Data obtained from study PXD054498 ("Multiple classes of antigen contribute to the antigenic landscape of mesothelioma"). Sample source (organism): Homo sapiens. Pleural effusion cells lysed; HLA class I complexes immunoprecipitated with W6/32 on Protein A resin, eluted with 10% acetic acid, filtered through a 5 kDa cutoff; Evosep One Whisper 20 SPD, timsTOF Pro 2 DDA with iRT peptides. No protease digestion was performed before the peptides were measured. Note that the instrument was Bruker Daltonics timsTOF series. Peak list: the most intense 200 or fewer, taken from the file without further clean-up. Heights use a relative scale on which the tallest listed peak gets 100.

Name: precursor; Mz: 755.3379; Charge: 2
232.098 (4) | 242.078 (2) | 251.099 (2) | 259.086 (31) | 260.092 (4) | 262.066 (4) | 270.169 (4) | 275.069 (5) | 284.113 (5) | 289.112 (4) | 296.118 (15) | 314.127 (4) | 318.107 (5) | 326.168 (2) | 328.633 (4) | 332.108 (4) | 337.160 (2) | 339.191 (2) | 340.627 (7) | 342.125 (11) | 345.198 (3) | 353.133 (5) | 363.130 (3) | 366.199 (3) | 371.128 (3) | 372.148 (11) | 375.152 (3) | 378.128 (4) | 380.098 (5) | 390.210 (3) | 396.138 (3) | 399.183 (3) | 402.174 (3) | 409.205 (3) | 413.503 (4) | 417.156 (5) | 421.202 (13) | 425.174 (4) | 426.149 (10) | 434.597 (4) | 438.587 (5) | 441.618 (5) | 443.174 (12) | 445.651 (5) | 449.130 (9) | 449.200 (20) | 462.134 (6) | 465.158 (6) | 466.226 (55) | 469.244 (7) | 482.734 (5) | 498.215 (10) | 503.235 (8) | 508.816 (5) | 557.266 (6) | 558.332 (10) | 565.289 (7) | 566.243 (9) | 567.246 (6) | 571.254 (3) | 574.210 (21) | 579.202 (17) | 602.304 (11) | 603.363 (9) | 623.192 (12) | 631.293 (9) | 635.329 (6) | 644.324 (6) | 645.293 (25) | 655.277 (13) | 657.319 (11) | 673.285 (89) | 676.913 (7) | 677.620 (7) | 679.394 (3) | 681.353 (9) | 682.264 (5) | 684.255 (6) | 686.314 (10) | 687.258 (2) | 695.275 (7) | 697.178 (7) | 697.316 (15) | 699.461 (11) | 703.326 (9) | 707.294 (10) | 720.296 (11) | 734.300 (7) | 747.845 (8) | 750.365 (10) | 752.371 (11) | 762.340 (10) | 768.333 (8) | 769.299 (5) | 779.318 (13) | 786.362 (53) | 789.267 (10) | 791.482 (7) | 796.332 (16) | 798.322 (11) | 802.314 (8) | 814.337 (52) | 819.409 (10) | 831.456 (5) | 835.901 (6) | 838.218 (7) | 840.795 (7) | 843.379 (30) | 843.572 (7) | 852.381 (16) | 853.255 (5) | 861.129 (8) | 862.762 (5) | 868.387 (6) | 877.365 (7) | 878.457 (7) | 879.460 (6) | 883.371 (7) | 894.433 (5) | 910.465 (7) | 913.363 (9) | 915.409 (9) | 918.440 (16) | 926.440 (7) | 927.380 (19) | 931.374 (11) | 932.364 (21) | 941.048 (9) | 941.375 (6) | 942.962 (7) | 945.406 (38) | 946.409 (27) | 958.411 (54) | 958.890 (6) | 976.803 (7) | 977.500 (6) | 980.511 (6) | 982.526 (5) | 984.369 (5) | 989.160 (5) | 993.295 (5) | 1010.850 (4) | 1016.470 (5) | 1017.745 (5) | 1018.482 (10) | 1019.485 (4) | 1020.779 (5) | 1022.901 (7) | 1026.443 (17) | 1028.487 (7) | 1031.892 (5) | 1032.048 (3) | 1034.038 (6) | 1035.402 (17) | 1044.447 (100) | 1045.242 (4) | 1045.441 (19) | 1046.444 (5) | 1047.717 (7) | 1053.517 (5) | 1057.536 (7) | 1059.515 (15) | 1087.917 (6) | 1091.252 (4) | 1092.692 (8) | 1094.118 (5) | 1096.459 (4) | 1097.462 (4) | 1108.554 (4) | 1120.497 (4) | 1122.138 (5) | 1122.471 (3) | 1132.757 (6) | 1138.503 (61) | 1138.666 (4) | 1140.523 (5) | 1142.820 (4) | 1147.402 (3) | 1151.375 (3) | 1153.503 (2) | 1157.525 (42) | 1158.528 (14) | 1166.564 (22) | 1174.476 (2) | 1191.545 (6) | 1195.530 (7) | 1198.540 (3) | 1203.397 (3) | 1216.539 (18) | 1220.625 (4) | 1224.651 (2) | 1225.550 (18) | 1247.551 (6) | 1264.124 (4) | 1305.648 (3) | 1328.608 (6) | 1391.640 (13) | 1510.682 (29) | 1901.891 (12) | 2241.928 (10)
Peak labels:
* 296.118 = y2 +NY
* 353.133 = y3 +G
* 466.226 = y4 +I
* 565.289 = y5 +V
* 926.440 = y8 +ETM
* 1138.503 = y10 +PD
* 259.086 = b2 +EE
* 469.244 = b4 +IP
* 814.337 = b7 +DET
* 945.406 = b8 +M
* 1044.447 = b9 +V
* 1157.525 = b10 +I
* 1328.608 = b12 +GN
* 449.200 = y4-NH3
* 1120.497 = y10-H2O
* 566.243 = b5-H2O
* 695.275 = b6-H2O
* 796.332 = b7-H2O
* 927.380 = b8-H2O
* 1026.443 = b9-H2O
* 326.168 = int(IPD)
* 342.125 = int(PDE)
* 443.174 = int(PDET)
* 574.210 = int(PDETM)
* 673.285 = int(PDETMV)
* 260.092 = b2 M+1
* 567.246 = b5-H2O M+1
* 946.409 = b8 M+1
* 1045.441 = b9 M+1
* 1046.444 = b9 M+2
* 1158.528 = b10 M+1
Candidate peptides:
1. EEIPDETMVIGNY (confident, 99%)
Modifications: none | Monoisotopic mass: 1508.6705 Da | Precursor error: -6.1 ppm | Matched intensity: 36% | Precursor neutral mass: 1508.661 Da | Order not fixed by the main ion series: E6-T7